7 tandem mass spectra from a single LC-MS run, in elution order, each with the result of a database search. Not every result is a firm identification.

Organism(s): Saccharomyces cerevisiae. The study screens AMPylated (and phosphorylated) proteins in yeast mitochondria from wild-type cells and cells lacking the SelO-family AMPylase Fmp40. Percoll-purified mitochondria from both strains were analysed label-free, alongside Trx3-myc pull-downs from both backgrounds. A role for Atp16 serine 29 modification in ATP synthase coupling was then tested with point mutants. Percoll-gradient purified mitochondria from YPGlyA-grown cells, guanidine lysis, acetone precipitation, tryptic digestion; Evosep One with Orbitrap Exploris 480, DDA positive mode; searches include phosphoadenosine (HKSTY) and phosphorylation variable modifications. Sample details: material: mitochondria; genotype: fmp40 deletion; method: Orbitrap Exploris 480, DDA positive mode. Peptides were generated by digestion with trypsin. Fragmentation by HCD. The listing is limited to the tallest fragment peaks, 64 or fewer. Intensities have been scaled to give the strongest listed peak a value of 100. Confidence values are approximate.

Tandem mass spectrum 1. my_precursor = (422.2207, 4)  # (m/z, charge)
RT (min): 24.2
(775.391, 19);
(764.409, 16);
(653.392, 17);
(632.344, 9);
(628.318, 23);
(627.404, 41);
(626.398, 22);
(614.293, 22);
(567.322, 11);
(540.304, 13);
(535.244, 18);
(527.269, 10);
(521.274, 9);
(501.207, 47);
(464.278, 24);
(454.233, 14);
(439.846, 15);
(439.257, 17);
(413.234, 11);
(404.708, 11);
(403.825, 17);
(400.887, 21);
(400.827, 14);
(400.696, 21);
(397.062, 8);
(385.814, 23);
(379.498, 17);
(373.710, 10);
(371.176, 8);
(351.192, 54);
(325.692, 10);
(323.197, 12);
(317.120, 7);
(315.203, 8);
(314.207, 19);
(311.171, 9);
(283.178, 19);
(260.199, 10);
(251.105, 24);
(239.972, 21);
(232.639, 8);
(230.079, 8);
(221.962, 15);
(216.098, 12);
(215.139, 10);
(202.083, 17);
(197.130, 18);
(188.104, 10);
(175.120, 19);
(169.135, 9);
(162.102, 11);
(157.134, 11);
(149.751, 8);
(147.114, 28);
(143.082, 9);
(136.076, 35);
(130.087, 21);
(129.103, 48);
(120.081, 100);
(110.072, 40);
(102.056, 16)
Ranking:
1) RGHLVSNFFTNHTR: 0.90
Annotated peaks: imm H 110.072, imm F 120.081, y(1) 175.120, b(4)++ 232.639, a(3) 323.197, b(6)++ 325.692, b(3) 351.192, b(7)-H2O++ 373.710, y(3) 413.234, b(4) 464.278, b(9)-NH3++ 521.274, y(4) 527.269, y(5) 628.318, b(7) 764.409, y(6) 775.391

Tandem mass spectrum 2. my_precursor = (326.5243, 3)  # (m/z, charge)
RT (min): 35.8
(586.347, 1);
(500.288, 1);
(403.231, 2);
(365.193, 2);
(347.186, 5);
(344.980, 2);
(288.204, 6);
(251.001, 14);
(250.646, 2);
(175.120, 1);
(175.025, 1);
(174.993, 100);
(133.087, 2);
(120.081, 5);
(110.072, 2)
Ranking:
1) HLNIPDLR: 0.90
Annotated peaks: imm H 110.072, y(1) 175.120, y(4)++ 250.646, y(2) 288.204, b(3)-H2O 347.186, b(3) 365.193, y(3) 403.231, y(4) 500.288

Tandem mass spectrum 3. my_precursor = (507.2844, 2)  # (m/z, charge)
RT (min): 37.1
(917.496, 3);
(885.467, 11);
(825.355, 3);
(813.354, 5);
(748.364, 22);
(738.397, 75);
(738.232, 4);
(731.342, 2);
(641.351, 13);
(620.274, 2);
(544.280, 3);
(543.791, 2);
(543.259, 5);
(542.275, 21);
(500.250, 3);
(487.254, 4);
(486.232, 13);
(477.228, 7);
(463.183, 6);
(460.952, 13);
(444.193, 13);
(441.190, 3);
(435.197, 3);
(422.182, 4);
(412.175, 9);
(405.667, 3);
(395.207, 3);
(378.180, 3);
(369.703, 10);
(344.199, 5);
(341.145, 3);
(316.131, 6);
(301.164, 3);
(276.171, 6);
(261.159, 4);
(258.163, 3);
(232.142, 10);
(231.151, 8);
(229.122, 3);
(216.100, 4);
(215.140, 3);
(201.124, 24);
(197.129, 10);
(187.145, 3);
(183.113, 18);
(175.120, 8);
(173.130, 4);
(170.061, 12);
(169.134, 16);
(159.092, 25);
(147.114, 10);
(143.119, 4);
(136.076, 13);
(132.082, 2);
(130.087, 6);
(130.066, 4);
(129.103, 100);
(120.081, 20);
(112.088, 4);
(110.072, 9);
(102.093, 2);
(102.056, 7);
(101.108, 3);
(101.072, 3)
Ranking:
1) KFPVFYGR: 0.99
Annotated peaks: a(1) 101.108, imm R-NH3 112.088, imm F 120.081, imm Y 136.076, y(1) 175.120, y(2) 232.142, b(2)-H2O 258.163, b(2) 276.171, int. FPV 344.199, y(6)++ 369.703, y(3)-NH3 378.180, y(3) 395.207, y(4) 542.275, y(6) 738.397, y(7) 885.467

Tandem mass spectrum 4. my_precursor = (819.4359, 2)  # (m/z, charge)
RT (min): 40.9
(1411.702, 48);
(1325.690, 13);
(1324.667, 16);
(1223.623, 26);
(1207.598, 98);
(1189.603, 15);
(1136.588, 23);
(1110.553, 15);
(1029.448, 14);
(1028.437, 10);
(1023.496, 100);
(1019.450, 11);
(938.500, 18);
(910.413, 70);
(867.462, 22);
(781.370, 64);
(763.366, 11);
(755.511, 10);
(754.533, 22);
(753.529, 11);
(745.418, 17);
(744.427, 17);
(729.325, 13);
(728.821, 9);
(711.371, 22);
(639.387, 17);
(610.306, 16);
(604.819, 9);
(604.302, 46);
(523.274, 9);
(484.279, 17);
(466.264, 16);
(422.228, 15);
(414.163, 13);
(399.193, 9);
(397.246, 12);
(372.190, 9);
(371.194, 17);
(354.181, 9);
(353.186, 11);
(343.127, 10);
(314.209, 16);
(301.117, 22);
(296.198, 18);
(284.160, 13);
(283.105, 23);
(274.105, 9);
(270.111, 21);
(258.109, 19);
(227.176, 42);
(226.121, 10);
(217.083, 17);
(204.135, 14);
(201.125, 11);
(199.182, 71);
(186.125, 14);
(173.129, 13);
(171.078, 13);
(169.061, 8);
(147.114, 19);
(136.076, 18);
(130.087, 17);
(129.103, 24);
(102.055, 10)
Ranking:
1) ILSTSILEGNSTSSTK: 0.99
Annotated peaks: imm E 102.055, y(1)-H2O 129.103, y(1)-NH3 130.087, y(1) 147.114, int. LS-CO 173.129, a(2) 199.182, int. LS 201.125, b(2) 227.176, int. EGN-H2O 283.105, b(3)-H2O 296.198, int. EGN 301.117, b(3) 314.209, b(4)-H2O 397.246, y(4) 422.228, b(5)-H2O 484.279, y(5) 523.274, y(6) 610.306, y(8)-H2O 763.366, y(8) 781.370, y(9) 910.413, y(10) 1023.496, y(11) 1136.588, y(12) 1223.623, y(13) 1324.667, y(14) 1411.702

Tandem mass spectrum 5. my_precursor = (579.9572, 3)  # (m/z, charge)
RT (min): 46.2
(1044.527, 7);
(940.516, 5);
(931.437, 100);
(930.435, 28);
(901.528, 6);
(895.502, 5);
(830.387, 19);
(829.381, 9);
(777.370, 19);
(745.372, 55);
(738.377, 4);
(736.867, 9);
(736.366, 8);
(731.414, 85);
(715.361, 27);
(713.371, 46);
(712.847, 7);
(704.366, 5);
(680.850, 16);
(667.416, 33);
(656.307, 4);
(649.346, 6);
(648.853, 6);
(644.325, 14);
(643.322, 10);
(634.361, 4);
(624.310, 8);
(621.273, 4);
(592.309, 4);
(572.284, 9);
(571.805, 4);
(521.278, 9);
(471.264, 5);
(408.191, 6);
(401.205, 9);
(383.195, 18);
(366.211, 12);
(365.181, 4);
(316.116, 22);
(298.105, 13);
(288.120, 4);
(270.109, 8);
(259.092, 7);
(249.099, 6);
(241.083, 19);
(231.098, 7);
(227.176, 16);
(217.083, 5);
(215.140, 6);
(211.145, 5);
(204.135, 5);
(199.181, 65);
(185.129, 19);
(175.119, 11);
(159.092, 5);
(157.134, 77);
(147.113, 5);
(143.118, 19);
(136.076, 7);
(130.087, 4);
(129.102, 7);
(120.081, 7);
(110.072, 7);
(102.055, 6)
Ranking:
1) AIEILRDEIEM[+15.9949]SM[+15.9949]R: 0.90
Annotated peaks: imm E 102.055, a(2) 157.134, y(1) 175.119, b(2) 185.129, y(10)-CH4SO++ 624.310, y(10)++ 656.307, y(11)-CH4SO++ 680.850, y(11)++ 712.847, y(12)-CH4SO++ 745.372, y(12)++ 777.370, b(8) 940.516
Probable co-eluting peptide: EEGIPLLM[+15.9949]NK/2 at m/z 580.31, with y(1) 147.113, b(2) 259.092, b(3) 316.116, y(3) 408.191, y(4) 521.278, y(5) 634.361, y(6) 731.414

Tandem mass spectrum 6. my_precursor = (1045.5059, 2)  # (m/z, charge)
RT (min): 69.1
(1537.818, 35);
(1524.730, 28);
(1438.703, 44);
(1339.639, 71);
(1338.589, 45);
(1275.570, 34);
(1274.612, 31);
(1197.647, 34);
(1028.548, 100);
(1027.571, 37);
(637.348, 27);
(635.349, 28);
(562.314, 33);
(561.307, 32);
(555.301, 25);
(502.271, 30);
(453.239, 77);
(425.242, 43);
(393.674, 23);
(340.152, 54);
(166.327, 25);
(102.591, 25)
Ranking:
1) [-17.0265]-QVELISVGDTSSLM[+15.9949]EPETR: 0.60
2) something else: 0.40
Annotated peaks: b(3) 340.152, a(4) 425.242, b(4) 453.239, y(4) 502.271, b(6)-H2O 635.349, y(12) 1338.589

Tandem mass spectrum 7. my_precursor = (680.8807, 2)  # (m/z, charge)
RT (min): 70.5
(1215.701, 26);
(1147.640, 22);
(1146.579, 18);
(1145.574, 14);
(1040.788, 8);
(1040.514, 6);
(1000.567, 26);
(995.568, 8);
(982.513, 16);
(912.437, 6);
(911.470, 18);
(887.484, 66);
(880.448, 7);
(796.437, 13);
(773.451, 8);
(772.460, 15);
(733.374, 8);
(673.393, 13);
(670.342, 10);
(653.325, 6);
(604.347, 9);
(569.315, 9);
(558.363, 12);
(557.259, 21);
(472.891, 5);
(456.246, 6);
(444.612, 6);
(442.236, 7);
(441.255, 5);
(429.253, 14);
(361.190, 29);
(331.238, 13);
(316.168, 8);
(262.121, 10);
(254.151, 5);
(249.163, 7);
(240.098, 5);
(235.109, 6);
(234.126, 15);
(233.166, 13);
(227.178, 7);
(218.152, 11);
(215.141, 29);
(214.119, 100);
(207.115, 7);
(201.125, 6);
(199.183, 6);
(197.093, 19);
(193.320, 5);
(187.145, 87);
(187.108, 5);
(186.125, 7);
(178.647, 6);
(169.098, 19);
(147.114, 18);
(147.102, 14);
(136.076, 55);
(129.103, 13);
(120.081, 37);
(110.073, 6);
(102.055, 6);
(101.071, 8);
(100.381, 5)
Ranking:
1) VNFIDVDNLIAK: 0.99
Annotated peaks: imm F 120.081, y(1)-H2O 129.103, y(1) 147.114, a(2) 186.125, b(2)-NH3 197.093, y(2)-NH3 201.125, b(2) 214.119, y(2) 218.152, y(3) 331.238, b(3) 361.190, int. DNLI 456.246, y(5) 558.363, y(6) 673.393, y(7) 772.460, y(8) 887.484, y(9) 1000.567, y(10) 1147.640